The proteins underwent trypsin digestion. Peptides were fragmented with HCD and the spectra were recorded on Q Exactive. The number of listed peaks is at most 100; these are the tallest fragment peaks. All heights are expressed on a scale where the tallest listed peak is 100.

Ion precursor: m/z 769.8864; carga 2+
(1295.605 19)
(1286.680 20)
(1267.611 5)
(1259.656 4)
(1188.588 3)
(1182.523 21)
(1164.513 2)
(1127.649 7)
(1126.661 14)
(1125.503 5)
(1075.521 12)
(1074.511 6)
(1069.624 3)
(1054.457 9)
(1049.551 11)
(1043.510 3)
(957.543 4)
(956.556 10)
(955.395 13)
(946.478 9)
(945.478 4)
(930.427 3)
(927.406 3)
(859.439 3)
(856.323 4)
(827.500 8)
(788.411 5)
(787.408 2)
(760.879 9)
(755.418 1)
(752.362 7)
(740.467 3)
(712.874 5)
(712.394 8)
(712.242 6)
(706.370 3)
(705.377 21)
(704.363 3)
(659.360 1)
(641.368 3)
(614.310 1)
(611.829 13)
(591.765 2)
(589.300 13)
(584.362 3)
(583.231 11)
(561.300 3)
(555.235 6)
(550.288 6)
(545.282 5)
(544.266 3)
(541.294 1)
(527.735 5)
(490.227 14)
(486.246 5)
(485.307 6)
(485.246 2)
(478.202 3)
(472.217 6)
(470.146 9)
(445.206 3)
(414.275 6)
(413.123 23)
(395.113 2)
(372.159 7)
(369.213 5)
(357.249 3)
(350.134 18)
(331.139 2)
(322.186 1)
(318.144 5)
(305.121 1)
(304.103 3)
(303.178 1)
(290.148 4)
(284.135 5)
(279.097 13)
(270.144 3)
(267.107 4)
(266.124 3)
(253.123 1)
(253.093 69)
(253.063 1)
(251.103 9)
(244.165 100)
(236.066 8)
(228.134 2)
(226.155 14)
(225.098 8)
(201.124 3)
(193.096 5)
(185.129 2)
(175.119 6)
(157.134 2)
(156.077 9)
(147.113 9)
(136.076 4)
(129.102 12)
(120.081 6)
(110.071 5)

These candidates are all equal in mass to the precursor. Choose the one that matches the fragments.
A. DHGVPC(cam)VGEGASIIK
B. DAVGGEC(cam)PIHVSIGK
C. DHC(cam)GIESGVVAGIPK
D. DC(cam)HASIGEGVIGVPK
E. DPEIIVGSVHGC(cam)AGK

DHC(cam)GIESGVVAGIPK, listed as C. Match counts for b and y ions: 3 for A, 1 for B, 22 for C, 5 for D and 2 for E.

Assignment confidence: 99%
Explained peaks: 110.071 = imm. H; 129.102 = y1-H2O; 147.113 = y1; 225.098 = a2; 226.155 = y2-H2O; 228.134 = int. VAG; 244.165 = y2; 253.093 = b2; 357.249 = y3; 395.113 = b3-H2O; 413.123 = b3; 414.275 = y4; 470.146 = b4; 478.202 = b9++; 485.307 = y5; 527.735 = b10++; 555.235 = a5; 583.231 = b5; 591.765 = b12++; 740.467 = y8; 760.879 = p-H2O++; 827.500 = y9; 856.323 = b8; 927.406 = a9; 955.395 = b9; 1054.457 = b10; 1069.624 = y11; 1125.503 = b11; 1164.513 = b12-H2O; 1182.523 = b12; 1267.611 = a13; 1286.680 = y13; 1295.605 = b13